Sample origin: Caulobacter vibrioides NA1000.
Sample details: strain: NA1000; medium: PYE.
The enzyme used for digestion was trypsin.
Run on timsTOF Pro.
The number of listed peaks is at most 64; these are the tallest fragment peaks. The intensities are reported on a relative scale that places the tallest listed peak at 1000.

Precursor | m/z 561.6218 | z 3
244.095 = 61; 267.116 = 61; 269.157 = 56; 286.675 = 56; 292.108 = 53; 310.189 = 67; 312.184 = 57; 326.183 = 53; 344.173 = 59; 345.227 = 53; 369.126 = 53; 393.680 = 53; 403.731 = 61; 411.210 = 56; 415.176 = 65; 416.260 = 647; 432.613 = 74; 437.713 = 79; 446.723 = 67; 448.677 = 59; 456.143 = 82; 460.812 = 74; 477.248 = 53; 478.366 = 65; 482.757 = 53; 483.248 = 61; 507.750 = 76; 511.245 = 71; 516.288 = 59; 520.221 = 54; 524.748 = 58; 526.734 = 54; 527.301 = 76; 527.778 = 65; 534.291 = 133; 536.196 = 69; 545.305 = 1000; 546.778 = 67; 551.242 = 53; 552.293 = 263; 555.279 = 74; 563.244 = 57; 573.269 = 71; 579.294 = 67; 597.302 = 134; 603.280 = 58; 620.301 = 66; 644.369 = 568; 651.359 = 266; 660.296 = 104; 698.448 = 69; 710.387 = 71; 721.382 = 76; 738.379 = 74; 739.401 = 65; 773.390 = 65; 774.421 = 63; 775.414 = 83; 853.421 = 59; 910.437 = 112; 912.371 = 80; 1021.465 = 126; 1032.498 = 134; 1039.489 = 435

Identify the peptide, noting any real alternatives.
LHGPFVSDGEVEAVAR 99%

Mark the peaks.
b6++ at 326.18, y3 at 345.23, y4 at 416.26, b9-H2O++ at 446.72, y10-H2O++ at 507.75, b10-H2O++ at 511.25, y5-H2O at 527.30, b5-H2O at 534.29, y5 at 545.31, b5 at 552.29, internal PFVSDG at 603.28, y6 at 644.37, b6 at 651.36, b7 at 738.38, b8 at 853.42, b9 at 910.44, b10-H2O at 1021.47, y10 at 1032.50, b10 at 1039.49

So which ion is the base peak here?
The peak at m/z 545.305 is the ion y5, which here means the last 5 residues (EAVAR), charge 1+.